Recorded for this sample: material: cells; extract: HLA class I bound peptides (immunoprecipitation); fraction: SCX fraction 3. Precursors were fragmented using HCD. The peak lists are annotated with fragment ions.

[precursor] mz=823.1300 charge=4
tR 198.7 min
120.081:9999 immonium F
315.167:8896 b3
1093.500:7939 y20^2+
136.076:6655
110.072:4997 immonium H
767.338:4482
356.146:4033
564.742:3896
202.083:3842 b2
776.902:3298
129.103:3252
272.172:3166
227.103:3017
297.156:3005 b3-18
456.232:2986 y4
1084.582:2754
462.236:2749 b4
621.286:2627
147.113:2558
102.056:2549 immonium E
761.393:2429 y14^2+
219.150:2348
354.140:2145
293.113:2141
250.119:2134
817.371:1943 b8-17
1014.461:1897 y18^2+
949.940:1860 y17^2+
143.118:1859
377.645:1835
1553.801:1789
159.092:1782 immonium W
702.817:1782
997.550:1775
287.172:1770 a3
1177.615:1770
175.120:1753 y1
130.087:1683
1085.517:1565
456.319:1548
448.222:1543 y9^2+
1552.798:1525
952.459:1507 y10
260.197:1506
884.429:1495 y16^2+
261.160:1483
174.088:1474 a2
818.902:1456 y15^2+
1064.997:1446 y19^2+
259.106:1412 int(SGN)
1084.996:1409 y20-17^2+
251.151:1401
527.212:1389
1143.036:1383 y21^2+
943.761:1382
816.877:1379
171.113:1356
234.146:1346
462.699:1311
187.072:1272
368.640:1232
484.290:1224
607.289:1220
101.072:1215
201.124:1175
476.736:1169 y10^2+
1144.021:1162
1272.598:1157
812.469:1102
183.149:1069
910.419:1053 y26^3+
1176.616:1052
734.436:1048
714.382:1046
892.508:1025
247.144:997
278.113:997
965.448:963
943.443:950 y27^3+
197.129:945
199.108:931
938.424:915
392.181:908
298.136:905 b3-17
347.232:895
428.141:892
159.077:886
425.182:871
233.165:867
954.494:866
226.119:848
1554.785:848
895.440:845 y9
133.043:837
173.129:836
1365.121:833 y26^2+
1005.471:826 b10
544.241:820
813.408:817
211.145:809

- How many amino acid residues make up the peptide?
  Residues: 31.

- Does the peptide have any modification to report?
  No, nothing to report.

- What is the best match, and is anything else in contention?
  NSLFVGESGNVGTEMMDNRIWGPGGLDHSGR
Confidence: confident
Next best: none in contention

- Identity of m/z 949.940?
  Peak m/z 949.940 -> y17^2+: the last 17 residues (MMDNRIWGPGGLDHSGR), charge 2+.